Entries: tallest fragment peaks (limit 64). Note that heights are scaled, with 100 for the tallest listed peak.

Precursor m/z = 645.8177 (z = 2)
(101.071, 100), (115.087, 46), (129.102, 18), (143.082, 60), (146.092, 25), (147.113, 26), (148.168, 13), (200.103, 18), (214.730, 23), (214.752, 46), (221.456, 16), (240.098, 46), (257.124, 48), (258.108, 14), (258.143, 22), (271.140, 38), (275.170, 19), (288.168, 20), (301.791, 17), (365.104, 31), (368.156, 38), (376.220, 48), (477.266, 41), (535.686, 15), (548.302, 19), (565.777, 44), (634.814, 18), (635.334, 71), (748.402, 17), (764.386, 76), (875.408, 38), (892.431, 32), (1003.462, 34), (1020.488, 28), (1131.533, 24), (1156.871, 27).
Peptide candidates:
1) AAQQQESATTQK 99%
PTMs: none; Mass error: -0.2 ppm; Explained intensity: 75%; Cleavages seen: 10 of 11; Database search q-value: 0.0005; Stretches of unproven order: none
Fragment annotation: immonium Q 101.071, y7 764.386, y6 635.334, b2 143.082, int QQ 257.124, y3 376.220, int QE-H2O 240.098, a2 115.087, y10-H2O++ 565.777, y4 477.266, y8-NH3 875.408, b3 271.140, y9-NH3 1003.462, y8 892.431, y9 1020.488, y1 147.113, y10-NH3 1131.533, y2-NH3 258.143, y5 548.302, y2 275.170, int AQ 200.103, y1-H2O 129.102, int QE 258.108

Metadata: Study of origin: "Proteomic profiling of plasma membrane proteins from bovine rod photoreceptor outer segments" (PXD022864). The study covers Bos taurus and Mus musculus. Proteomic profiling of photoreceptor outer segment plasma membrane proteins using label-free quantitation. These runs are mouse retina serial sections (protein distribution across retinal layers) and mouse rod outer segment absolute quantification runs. Sample conditions: material: retina serial section; section number: 3. The proteins had been digested by trypsin. Which instrument and fragmentation? Q Exactive HF and HCD.